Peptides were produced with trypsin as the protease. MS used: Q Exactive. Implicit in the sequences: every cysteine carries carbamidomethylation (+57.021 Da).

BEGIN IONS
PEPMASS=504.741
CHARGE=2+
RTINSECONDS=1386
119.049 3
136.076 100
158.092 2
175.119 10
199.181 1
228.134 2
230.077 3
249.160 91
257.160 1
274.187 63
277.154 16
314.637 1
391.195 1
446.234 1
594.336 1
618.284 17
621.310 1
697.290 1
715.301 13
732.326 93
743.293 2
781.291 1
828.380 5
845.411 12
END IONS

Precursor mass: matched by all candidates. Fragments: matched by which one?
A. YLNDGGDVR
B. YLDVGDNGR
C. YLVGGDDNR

A, namely YLNDGGDVR. Matching the b and y ions to the spectrum gives 8 for A, 4 for B and 4 for C.

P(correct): 99%
Assigned peaks: 136.076 (immonium Y), 732.326 (y7), 249.160 (a2), 274.187 (y2), 618.284 (y6), 277.154 (b2), 715.301 (y7-NH3), 845.411 (y8), 175.119 (y1), 828.380 (y8-NH3), 230.077 (internal ND), 228.134 (internal LN), 158.092 (y1-NH3), 446.234 (y4), 391.195 (b3), 257.160 (y2-NH3)